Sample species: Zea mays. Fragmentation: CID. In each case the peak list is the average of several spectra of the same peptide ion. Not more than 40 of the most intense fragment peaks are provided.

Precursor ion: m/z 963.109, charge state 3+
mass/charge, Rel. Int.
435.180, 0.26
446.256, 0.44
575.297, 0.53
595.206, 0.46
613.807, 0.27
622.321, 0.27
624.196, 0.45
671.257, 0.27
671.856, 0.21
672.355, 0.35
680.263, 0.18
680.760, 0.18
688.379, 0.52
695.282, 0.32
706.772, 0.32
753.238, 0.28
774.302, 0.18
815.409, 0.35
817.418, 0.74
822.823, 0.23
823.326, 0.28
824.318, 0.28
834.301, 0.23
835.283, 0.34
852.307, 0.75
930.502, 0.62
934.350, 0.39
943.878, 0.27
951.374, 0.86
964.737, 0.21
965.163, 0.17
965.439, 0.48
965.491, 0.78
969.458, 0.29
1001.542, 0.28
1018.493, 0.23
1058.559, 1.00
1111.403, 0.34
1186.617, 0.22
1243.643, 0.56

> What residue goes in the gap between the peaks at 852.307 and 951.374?
A difference of 99.067 is observed; it matches valine (V), residue mass 99.068.

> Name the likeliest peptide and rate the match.
ENYGC(cam)EVVC(cam)FTADVGQGAIELEGLEK
How sure: 0.99
Close rivals: none close

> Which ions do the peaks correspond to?
int(FTAD) = 435.18, y4 = 446.26, y5 = 575.30, y12-NH3^2 = 613.81, y12^2 = 622.32, b5 = 624.20, y13^2 = 671.86, y6 = 688.38, b6 = 753.24, y16^2 = 815.41, y7 = 817.42, a7 = 824.32, b7-H2O = 834.30, b7-NH3 = 835.28, b7 = 852.31, y8 = 930.50, b8-NH3 = 934.35, b8 = 951.37, y9 = 1001.54, y19^2 = 1018.49, y10 = 1058.56, b9 = 1111.40, y11 = 1186.62, y12 = 1243.64

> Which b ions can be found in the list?
b5, b6, b7, b8 and b9.

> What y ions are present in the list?
y4, y5, y6, y7, y8, y9, y10, y11, y12, y13, y16 and y19.